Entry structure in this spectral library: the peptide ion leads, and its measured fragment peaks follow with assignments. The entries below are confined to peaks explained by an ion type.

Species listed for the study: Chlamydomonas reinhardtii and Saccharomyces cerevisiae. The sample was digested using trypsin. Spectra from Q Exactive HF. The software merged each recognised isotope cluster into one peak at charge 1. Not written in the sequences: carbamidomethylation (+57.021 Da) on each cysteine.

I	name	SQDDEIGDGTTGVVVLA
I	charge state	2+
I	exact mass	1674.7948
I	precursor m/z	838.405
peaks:
185.129, 23% (y2-H2O); 203.139, 97% (y2); 216.098, 77% (b2); 331.126, 24% (b3); 446.151, 21% (b4);
557.183, 19% (b5-H2O); 575.194, 25% (b5); 688.281, 32% (b6); 1158.461, 100% (b12-H2O); 1176.467, 41% (b12);
1257.515, 33% (b13-H2O); 1275.530, 31% (b13); 1356.597, 29% (b14-H2O)
Estimated probability: 0.99

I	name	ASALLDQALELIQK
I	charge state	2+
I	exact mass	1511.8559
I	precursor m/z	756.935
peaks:
129.102, 71% (y1-H2O); 130.086, 21% (y1-NH3); 147.113, 49% (y1); 212.103, 100% (b3-H2O); 230.114, 70% (b3);
254.150, 71% (int. SAL-H2O); 258.146, 27% (y2-NH3); 272.161, 44% (int. SAL); 275.171, 25% (y2); 315.202, 29% (a4);
343.198, 42% (b4); 388.254, 23% (y3); 501.339, 25% (y4); 630.388, 18% (y5); 743.474, 19% (y6);
814.506, 23% (y7); 925.530, 17% (y8-NH3); 1057.592, 71% (y9); 1170.671, 37% (y10)
Estimated probability: 0.99

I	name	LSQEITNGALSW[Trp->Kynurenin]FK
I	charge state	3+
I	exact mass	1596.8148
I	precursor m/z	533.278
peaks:
120.081, 100% (imm(F)); 129.102, 70% (y1-H2O); 130.086, 20% (y1-NH3); 147.113, 31% (y1); 173.129, 32% (a2);
183.112, 7% (b2-H2O); 201.124, 34% (b2); 294.179, 22% (y2); 329.176, 7% (b3); 345.138, 14% (int. SQE);
458.222, 13% (b4); 484.248, 10% (y3); 571.290, 76% (y4); 684.369, 60% (y5); 755.406, 10% (y6);
812.418, 16% (y7); 1009.516, 9% (b10-H2O)
Estimated probability: 0.90